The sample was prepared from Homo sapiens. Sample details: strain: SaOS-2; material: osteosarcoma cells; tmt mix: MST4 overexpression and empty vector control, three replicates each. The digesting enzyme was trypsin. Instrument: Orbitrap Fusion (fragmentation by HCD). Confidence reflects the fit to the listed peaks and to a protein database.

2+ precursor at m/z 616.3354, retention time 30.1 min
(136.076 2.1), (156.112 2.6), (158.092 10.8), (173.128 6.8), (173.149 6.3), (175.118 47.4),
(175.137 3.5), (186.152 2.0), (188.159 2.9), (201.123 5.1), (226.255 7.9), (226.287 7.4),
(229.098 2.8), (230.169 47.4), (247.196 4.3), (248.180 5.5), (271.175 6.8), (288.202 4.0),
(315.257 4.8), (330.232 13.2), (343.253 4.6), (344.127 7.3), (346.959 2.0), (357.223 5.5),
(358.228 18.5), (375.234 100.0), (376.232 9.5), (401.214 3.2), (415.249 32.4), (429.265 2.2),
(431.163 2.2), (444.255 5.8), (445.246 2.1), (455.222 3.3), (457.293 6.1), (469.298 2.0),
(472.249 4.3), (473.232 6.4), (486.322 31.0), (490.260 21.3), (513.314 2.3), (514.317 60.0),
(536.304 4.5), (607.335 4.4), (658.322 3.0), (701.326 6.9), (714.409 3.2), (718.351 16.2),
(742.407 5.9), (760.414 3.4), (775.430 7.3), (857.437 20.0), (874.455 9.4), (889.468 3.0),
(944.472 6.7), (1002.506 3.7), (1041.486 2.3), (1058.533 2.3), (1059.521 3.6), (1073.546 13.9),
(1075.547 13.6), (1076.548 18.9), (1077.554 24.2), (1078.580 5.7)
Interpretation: [TMT6plex]-QGVPMN[Deamidated]SLR 99%
Mods: a TMT 6/10/11-plex tag on the N-terminus and deamidation on N6; Calculated mass: 1230.6593 Da; Precursor mass error: -2.5 ppm; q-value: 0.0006; Precursor neutral mass: 1230.656 Da
Peaks accounted for: 158.092 -> y1-NH3, 173.128 -> internal SL-CO, 175.118 -> y1, 201.123 -> internal SL, 229.098 -> internal PM, 230.169 -> cleaved tag, 271.175 -> y2-NH3, 288.202 -> y2, 330.232 -> a1, 344.127 -> internal PMN[Deamidated], 357.223 -> y3-H2O, 358.228 -> b1, 375.234 -> y3, 415.249 -> b2, 472.249 -> y4-H2O, 473.232 -> y4-NH3, 486.322 -> a3, 490.260 -> y4, 514.317 -> b3, 607.335 -> prec-H2O++, 701.326 -> y6-NH3, 714.409 -> a5, 718.351 -> y6, 742.407 -> b5, 857.437 -> b6, 944.472 -> b7